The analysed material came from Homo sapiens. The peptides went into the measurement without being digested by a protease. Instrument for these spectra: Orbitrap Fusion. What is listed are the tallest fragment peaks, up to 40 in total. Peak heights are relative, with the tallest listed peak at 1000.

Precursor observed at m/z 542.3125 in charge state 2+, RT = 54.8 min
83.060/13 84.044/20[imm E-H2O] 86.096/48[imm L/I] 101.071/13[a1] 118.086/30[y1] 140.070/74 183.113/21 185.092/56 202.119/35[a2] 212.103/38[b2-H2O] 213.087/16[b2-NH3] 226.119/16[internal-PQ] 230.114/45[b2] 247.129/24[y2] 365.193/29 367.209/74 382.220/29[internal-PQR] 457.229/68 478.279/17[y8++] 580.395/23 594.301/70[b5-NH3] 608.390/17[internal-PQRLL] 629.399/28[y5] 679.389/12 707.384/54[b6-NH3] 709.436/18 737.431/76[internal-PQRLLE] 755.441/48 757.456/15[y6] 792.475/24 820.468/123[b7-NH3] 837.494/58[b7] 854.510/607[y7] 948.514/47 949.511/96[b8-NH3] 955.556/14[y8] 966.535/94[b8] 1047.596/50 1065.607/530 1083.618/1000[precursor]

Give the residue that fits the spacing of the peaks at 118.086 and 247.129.
Gap 129.043: glutamate (E), residue mass 129.043.

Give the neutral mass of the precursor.
(m/z − 1.00728) × 2 = 1082.610 Da.

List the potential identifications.
QTPQRLLEV (prob. 99%)

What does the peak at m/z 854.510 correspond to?
m/z 854.510 is labelled y7, which refers to the last 7 residues (PQRLLEV), charge 1+.